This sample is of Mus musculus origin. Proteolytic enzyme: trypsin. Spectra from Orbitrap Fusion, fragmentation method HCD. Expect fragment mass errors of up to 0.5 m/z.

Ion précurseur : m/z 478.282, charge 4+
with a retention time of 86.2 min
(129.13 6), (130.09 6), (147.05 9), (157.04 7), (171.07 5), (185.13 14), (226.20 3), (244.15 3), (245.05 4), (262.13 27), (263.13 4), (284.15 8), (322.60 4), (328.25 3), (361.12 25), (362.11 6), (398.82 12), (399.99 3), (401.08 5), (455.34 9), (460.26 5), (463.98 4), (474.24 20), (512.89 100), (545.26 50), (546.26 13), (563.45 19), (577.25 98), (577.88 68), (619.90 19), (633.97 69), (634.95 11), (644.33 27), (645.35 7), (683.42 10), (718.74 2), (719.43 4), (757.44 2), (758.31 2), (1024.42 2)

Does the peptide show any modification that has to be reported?
No.

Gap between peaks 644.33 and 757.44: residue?
Peak-to-peak difference 113.11; matches leucine or isoleucine (L/I), residue mass 113.08.

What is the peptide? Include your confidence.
{"RREQLLLDELVALVDK": "99%"}

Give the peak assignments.
| m/z | ion |
|---|---|
| 147.05 | y_1 |
| 157.04 | b_2^2 |
| 244.15 | y_2-18 |
| 245.05 | y_2-17 |
| 262.13 | y_2 |
| 322.60 | y_6^2 |
| 361.12 | y_3 |
| 362.11 | y_3 isotope |
| 398.82 | b_6^2 |
| 455.34 | b_7^2 |
| 474.24 | y_4 |
| 512.89 | b_8^2 |
| 545.26 | y_5 |
| 546.26 | y_5 isotope |
| 577.25 | b_9^2 |
| 633.97 | b_10^2 |
| 644.33 | y_6 |
| 645.35 | y_6 isotope |
| 683.42 | b_5 or b_11^2 |
| 757.44 | y_7 |
| 1024.42 | b_8 |

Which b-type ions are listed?
b2, b6, b7, b8, b9 and b10.

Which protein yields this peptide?
EH domain-binding protein 1 (Ehbp1, Q69ZW3), residues 1173 to 1188.

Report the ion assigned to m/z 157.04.
Ion: b_2^2. m/z: 157.04. Corresponds to the first 2 residues (RR), charge 2+.